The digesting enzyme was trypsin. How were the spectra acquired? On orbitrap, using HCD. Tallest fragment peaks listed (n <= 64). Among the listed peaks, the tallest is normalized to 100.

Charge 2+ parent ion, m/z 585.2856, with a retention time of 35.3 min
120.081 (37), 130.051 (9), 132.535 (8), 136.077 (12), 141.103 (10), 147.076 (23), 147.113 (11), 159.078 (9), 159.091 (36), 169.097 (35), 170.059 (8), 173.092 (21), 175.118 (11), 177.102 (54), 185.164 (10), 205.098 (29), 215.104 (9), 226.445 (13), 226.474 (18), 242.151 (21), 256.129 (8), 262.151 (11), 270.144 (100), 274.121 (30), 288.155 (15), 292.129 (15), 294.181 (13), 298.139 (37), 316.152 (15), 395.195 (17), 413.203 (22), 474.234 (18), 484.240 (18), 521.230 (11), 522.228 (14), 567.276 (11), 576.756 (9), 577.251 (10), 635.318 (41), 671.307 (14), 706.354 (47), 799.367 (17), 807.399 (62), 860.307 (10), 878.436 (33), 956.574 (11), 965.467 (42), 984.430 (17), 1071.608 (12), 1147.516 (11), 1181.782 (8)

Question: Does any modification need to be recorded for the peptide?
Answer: No, there is none to report.

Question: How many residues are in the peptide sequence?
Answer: 11 residues in total.

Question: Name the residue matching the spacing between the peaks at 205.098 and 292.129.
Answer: The step is 87.031; serine (S) has residue mass 87.032 and matches it.

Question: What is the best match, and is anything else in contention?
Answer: {"GFSATALMESR": "very high"}

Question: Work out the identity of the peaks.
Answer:
- imm. F, 120.081
- internal-SA, 159.078
- internal-AT, 173.092
- y1, 175.118
- a2, 177.102
- b2, 205.098
- y2, 262.151
- b3-H2O, 274.121
- b3, 292.129
- y7-H2O²⁺, 395.195
- y9-H2O²⁺, 474.234
- y4, 522.228
- y5, 635.318
- y6, 706.354
- y7, 807.399
- y8, 878.436
- y9, 965.467

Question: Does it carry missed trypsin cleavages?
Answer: No, none.

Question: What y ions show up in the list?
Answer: y1, y2, y4, y5, y6, y7, y8 and y9.